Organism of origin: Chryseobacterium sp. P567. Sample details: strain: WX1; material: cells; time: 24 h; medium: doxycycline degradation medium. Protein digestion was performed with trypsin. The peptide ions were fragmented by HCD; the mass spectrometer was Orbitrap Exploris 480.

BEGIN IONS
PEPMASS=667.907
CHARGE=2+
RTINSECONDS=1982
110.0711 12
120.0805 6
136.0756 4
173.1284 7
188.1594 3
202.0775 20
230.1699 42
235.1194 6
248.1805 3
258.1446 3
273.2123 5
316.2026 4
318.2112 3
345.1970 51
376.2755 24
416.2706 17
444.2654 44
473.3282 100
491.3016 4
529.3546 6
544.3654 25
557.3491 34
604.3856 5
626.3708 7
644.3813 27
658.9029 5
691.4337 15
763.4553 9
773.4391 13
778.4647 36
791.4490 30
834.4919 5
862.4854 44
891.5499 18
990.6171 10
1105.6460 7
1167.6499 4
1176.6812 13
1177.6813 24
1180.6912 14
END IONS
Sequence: (+229.16)-DVISFAPK(+229.16)
Assignment confidence: very strong, 99%
Modified residues: a TMT 6/10/11-plex tag on the N-terminus and a TMT 6/10/11-plex tag on K8; Bonds covered: 7 of 7; Precursor neutral mass: 1333.799 Da
Peak identities: 120.0805 -> imm(F), 230.1699 -> whole tag, 345.1970 -> b(1), 376.2755 -> y(1), 416.2706 -> a(2), 444.2654 -> b(2), 473.3282 -> y(2), 529.3546 -> a(3), 544.3654 -> y(3), 557.3491 -> b(3), 626.3708 -> b(4)-H2O, 644.3813 -> b(4), 658.9029 -> p-H2O²⁺, 691.4337 -> y(4), 763.4553 -> a(5), 773.4391 -> b(5)-H2O, 778.4647 -> y(5), 791.4490 -> b(5), 834.4919 -> a(6), 862.4854 -> b(6), 891.5499 -> y(6), 990.6171 -> y(7)